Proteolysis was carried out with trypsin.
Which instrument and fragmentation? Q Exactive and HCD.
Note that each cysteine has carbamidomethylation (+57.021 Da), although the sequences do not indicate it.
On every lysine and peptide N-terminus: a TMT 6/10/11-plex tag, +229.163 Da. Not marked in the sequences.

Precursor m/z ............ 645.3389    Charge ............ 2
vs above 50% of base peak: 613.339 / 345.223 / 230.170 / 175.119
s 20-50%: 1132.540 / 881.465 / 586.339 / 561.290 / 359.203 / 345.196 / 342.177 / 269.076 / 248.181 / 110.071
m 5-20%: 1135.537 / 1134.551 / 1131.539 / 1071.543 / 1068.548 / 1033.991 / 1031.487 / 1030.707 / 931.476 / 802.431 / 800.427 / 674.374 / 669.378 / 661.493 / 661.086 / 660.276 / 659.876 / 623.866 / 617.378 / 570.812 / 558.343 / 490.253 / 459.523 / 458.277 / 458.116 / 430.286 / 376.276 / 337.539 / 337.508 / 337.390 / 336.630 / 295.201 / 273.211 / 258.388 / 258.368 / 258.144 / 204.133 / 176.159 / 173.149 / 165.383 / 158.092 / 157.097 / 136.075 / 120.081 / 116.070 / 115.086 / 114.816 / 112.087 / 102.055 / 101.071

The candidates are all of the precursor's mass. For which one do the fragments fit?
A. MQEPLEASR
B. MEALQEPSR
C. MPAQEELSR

(B)

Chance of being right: 0.99
Peaks accounted for: y1 175.119, y3 359.203, y7 800.427, b2 490.253, b3 561.290, b4 674.374, b5 802.431, b6 931.476, y1-NH3 158.092, y3-NH3 342.177, imm Q 101.071, imm E 102.055, imm R-NH3 112.087, whole tag 230.170